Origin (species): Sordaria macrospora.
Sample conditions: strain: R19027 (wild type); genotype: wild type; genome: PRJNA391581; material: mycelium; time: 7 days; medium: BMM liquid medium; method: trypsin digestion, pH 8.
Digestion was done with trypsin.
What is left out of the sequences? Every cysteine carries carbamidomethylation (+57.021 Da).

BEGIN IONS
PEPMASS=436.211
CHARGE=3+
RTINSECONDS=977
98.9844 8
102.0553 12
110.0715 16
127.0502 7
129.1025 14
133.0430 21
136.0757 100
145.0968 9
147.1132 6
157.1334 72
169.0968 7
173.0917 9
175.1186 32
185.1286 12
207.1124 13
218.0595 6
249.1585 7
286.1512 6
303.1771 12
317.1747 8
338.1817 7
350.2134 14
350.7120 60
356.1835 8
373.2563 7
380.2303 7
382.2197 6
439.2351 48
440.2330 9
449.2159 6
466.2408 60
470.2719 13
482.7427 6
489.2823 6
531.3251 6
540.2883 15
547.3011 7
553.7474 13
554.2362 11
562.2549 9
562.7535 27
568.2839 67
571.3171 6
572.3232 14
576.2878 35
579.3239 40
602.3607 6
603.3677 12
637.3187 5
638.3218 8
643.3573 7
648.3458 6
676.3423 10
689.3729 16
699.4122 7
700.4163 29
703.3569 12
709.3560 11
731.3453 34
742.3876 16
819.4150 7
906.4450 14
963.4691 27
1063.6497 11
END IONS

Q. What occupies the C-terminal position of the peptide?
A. Arginine (R).

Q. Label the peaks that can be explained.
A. {"Y immonium": 136.0757, "a2+": 157.1334, "y3+": 439.2351, "y4+": 576.2878, "b7+": 731.3453, "y1+": 175.1186, "C(cam) immonium": 133.0430, "y5+": 689.3729, "H immonium": 110.0715, "b2+": 185.1286, "E immonium": 102.0553, "y2+": 338.1817}

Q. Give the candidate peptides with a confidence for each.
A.
1. ALCGSELHTYR, probability 0.99